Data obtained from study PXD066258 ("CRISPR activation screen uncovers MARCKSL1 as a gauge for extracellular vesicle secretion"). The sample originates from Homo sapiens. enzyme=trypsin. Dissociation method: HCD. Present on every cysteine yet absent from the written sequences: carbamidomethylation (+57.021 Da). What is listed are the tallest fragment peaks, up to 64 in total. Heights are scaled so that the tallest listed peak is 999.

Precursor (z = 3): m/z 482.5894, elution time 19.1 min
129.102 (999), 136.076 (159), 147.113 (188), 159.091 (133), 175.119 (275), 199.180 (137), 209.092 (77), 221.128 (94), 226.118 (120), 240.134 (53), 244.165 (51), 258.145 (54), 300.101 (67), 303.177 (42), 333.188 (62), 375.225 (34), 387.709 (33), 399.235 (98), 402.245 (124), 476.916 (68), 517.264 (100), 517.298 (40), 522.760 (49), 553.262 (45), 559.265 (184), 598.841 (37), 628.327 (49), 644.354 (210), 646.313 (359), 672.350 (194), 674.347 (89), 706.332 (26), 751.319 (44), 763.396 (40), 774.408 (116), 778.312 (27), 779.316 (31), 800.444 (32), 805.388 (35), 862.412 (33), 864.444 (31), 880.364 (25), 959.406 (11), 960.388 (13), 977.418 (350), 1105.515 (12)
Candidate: RLECLKEDVQR
Reliability: secure
Alternatives: -
Precursor mass error: +0.5 ppm
Cleavages seen: 7 of 10
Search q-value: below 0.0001
From protein: Cell division cycle 5-like protein (CDC5L, Q99459)
Residues: 766-776
Measured neutral mass: 1444.746 Da
Order not fixed by the main ion series: R1-E3, E7-D8
Peak annotations:
ion	m/z
y1	175.12
y2	303.18
y6^2+	387.71
b3	399.24
y3	402.25
p-17^3+	476.92
b8^2+	522.76
b4	559.27
a5	644.35
y5	646.31
b5	672.35
y6	774.41
b6	800.44